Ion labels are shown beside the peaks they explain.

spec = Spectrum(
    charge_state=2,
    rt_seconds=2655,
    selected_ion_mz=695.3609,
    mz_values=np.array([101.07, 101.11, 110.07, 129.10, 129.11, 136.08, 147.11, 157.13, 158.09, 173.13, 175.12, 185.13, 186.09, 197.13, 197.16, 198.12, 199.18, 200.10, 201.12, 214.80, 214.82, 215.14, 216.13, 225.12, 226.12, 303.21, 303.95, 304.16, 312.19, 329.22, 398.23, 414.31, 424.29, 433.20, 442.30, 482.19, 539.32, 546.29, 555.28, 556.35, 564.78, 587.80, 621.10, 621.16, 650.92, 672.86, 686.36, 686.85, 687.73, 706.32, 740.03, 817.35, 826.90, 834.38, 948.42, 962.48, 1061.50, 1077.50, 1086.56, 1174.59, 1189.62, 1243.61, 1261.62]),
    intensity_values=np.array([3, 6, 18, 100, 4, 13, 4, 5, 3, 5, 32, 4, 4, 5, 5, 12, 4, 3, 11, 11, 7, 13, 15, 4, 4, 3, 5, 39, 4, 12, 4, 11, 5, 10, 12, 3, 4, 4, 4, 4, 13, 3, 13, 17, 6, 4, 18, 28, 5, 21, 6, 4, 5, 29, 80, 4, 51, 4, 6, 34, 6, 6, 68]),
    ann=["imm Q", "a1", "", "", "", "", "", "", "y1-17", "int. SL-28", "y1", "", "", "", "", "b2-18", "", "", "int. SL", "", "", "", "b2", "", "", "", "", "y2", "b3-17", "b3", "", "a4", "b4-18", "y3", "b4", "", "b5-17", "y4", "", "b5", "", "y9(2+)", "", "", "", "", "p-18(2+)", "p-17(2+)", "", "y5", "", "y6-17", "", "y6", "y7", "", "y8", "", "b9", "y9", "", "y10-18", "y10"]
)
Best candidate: KSLLNQC[Carbamidomethyl]IEER 99%
Formula: C57H100N18O20S
Backbone bonds with an ion: 10 of 10
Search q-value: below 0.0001
Observed mass: 1388.707 Da
Residues the ladder does not order: none

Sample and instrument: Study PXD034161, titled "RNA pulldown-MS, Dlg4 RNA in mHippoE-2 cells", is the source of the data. The specimen is from Mus musculus. Sample conditions: strain: mHippoE-2; material: hippocampal cell line lysate; extract: RNA pulldown, streptavidin-agarose, biotin elution. Peptides were generated by digestion with trypsin. Instrument of acquisition: Q Exactive HF.